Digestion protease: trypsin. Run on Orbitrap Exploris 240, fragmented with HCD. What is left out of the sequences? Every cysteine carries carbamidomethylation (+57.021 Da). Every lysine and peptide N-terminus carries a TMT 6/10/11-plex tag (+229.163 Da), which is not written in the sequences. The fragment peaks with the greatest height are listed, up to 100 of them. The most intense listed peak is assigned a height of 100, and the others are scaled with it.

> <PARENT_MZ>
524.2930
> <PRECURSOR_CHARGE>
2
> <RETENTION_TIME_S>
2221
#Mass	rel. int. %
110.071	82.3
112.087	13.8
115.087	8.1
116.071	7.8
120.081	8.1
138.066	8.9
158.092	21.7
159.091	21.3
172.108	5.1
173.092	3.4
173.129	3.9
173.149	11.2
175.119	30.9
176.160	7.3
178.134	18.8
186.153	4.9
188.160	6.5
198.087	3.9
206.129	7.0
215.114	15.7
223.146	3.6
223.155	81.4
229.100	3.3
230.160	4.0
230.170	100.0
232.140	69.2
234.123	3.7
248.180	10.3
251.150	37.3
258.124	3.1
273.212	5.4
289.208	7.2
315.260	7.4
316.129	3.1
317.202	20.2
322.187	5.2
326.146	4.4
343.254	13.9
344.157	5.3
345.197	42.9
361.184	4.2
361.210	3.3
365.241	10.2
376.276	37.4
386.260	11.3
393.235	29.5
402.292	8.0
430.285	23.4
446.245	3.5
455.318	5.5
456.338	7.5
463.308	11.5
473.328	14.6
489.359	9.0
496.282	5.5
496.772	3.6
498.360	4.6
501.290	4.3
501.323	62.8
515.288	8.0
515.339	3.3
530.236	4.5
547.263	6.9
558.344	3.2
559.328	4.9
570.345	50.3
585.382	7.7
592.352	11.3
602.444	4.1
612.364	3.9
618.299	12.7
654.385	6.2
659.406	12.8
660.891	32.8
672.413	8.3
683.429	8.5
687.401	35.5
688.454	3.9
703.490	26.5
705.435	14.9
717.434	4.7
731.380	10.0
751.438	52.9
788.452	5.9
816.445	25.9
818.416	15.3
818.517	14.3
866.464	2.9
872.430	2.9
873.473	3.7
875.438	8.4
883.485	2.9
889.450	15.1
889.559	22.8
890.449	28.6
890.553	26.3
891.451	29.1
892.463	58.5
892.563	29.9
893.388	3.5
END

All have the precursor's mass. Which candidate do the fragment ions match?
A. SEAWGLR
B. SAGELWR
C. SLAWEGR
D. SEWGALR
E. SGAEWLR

The peptide is SLAWEGR (C).

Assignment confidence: very high
Peak annotations: tag ion at 230.170 | y2 at 232.140 | b3 at 501.323 | b4 at 687.401 | y1 at 175.119 | b5 at 816.445 | b2 at 430.285 | y1-NH3 at 158.092 | imm(W) at 159.091 | b1 at 317.202 | y2-NH3 at 215.114 | a3 at 473.328 | imm(R-NH3) at 112.087 | a4 at 659.406 | y5 at 618.299 | y6 at 731.380 | a2 at 402.292 | precursor-H2O++ at 515.288 | a1 at 289.208 | y4 at 547.263 | a5 at 788.452 | y3-NH3 at 344.157 | y4-NH3 at 530.236 | y3 at 361.184 | b6 at 873.473